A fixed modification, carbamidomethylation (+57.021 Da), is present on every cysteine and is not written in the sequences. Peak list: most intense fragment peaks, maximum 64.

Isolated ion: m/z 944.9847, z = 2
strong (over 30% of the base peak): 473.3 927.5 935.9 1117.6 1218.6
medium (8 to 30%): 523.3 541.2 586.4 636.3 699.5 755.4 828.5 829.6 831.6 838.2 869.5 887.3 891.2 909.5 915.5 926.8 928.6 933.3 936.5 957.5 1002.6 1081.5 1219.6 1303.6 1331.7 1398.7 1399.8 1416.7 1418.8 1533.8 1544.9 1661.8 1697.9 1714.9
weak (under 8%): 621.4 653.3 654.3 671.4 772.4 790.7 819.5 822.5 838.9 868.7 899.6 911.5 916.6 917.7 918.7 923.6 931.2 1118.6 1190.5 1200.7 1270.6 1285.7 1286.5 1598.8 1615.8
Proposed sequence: QVQDSLTDSSELIQAVR
Certainty: high
Modifications: none
Theoretical neutral mass: 1887.9538 Da
Precursor error: +0.6 ppm
Intensity explained: 70%
Measured neutral mass: 1887.955 Da
Residues whose order the peaks leave open: Q1-V2
Marked peaks:
ion	m/z
y4	473.3
y5	586.4
y6	699.5
y7	828.5
y8	915.5
y9	1002.6
y10	1117.6
y11	1218.6
y12	1331.7
y13	1418.8
y14	1533.8
y15	1661.8
y15++	831.6
b6	671.4
b7	772.4
b8	887.3
b11	1190.5
b12	1303.6
b13	1416.7
b14	1544.9
b15	1615.8
b16	1714.9
y11-H2O	1200.7
y15-H2O++	822.5
b5-NH3	541.2
b6-H2O	653.3
b6-NH3	654.3
b7-NH3	755.4
b8-H2O	869.5
b12-H2O	1285.7
b13-H2O	1398.7
b13-NH3	1399.8
b15-NH3	1598.8
b16-NH3	1697.9
precursor-H2O++	935.9
y7 iso1	829.6
y8 iso1	916.6
y10 iso1	1118.6
y11 iso1	1219.6

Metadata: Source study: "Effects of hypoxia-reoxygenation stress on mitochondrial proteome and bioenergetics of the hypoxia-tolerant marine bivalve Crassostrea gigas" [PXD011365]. Species: Magallana gigas. Recorded for this sample: material: gill mitochondria; extract: phosphoprotein-enriched mitochondrial proteins. The proteins were cleaved with trypsin. Fragmented by CID. The fragment scans are low resolution (about ±0.5 m/z).